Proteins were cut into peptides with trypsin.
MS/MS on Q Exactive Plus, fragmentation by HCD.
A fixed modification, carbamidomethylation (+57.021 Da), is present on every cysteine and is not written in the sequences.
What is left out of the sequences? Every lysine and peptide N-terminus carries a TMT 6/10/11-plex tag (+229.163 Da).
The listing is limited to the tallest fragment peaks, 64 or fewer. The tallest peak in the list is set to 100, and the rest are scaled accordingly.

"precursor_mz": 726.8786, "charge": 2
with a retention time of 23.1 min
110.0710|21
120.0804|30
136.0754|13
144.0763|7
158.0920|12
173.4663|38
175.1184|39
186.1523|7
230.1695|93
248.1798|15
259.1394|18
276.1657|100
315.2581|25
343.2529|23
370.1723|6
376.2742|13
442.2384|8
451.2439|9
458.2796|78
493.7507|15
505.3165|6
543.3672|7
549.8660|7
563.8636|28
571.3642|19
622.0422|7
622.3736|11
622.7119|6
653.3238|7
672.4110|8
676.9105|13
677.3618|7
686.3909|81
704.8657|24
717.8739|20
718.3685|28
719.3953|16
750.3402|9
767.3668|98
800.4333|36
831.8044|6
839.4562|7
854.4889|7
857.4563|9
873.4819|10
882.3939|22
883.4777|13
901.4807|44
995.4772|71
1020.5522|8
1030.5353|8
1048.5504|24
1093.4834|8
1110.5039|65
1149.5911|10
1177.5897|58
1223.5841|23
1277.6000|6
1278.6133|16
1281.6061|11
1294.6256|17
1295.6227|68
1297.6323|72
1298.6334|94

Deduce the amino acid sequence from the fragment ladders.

For the precursor at m/z 726.8786 in charge state 2+, the neutral mass is 1451.743 Da.

y series, read from the C-terminus, beginning at water plus a proton (19.018):
y1 175.1184: +156.1006 = R
y2 276.1657: +101.0473 = T
y? 653.3238: +377.1581 = an open gap
y? 767.3668: +114.0430 = N
y? 882.3939: +115.0271 = D
y? 995.4772: +113.0833 = L/I
y? 1110.5039: +115.0267 = D
Mass difference, last y ion to MH+: 342.25 = L/I with the terminal +229.16

b ions read from the N-terminal end; the starting point is a proton (1.007):
b1 343.2529: +342.2456 = L/I with the terminal +229.16
b2 458.2796: +115.0267 = D
b3 571.3642: +113.0846 = L/I
b4 686.3909: +115.0267 = D
b5 800.4333: +114.0424 = N
b6 901.4807: +101.0474 = T
b7 1048.5504: +147.0697 = F
b8 1177.5897: +129.0393 = E
Last b ion to whole peptide (MH+, less water): 257.15 = a gap, perhaps R + T

IDIDNTFETR is the matched peptide, and its calculated mass is 1451.746 Da. Note that the steps do not separate L from I.

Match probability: 0.99
Explained peaks: y2 = 276.1657, y6 = 767.3668, intact tag = 230.1695, b4 = 686.3909, b2 = 458.2796, y8 = 995.4772, y9 = 1110.5039, b8 = 1177.5897, b6 = 901.4807, y1 = 175.1184, b5 = 800.4333, immonium F = 120.0804, parent-NH3++ = 718.3685, a1 = 315.2581, b7 = 1048.5504, b1 = 343.2529, y7 = 882.3939, parent-H2O++ = 717.8739, b3 = 571.3642, y2-NH3 = 259.1394, b6-H2O = 883.4777, y1-NH3 = 158.0920, a8 = 1149.5911, a6 = 873.4819, y6-NH3 = 750.3402, y9-NH3 = 1093.4834, b7-H2O = 1030.5353, a7 = 1020.5522, y5 = 653.3238, a3 = 543.3672